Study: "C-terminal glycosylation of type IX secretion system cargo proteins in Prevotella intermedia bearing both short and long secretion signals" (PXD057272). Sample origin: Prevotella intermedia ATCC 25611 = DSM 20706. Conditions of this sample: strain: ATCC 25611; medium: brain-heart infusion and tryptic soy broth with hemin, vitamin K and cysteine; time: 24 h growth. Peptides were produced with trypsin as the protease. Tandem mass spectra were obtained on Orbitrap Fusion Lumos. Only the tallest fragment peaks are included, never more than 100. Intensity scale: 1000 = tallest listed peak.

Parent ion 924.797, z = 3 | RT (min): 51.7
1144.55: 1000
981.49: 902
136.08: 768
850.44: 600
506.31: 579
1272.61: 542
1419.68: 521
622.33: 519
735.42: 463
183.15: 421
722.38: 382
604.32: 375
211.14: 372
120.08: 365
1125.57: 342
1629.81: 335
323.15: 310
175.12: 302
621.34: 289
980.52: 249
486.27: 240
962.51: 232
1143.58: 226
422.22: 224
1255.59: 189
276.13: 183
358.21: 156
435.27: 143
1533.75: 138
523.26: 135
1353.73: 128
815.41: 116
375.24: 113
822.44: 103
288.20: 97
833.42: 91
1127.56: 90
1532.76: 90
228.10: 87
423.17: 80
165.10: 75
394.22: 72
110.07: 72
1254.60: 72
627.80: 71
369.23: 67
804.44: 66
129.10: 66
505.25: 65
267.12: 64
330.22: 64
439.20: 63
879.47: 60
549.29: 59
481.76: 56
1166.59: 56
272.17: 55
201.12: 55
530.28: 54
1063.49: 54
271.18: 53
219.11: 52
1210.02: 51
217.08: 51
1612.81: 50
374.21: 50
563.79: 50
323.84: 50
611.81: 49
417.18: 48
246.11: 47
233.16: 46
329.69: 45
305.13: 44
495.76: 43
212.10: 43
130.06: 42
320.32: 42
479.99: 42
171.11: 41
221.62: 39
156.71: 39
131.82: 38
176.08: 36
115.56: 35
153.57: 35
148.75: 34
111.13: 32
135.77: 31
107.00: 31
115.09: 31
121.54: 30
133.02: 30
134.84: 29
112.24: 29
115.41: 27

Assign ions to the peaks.
y1 +R: 175.12
y2 +I: 288.20
y3 +F: 435.27
y4 +A: 506.31
y5 +D: 621.34
y6 +T: 722.38
y7 +Q: 850.44
y8 +M: 981.49
y9 +Y: 1144.55
y10 +Q: 1272.61
y11 +F: 1419.68
y12 +L: 1532.76
y13 +P: 1629.81
y13 2+: 815.41
y19 2+: 1125.57
b3 +GQH: 323.15
b4 +V: 422.22
b5 +T: 523.26
b6 +V: 622.33
b7 +I: 735.42
b8 +S: 822.44
b9 +G: 879.47
b10 +T: 980.52
b11 +Y: 1143.58
b13 +PL: 1353.73
y2-NH3: 271.18
y7-NH3: 833.42
y10-H2O: 1254.60
y10-NH3: 1255.59
y10-H2O 2+: 627.80
b3-H2O: 305.13
b3-NH3 2+: 153.57
b5-H2O: 505.25
b6-H2O: 604.32
b8-H2O: 804.44
b10-H2O: 962.51
b10-H2O 2+: 481.76
b12-H2O 2+: 611.81
a4: 394.22
internal PL-CO: 183.15
internal VT: 201.12
internal PL: 211.14
internal TD: 217.08
internal AF: 219.11
internal SGT-H2O: 228.10
internal SGT: 246.11
internal FQ: 276.13
internal PLF: 358.21
internal YPL: 374.21
internal QYM: 423.17
internal FQY: 439.20
internal PLFQ: 486.27
imm. H: 110.07
imm. F: 120.08
imm. Y: 136.08

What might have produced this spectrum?
GQHVTVISGTYPLFQYMQTDAFIR - 0.99

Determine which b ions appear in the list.
b3, b4, b5, b6, b7, b8, b9, b10, b11 and b13.